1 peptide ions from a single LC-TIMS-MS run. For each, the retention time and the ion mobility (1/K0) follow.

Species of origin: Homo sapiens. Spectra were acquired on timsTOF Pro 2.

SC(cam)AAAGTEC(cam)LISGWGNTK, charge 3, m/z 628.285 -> 1/K0 1.050, RT 30.1 min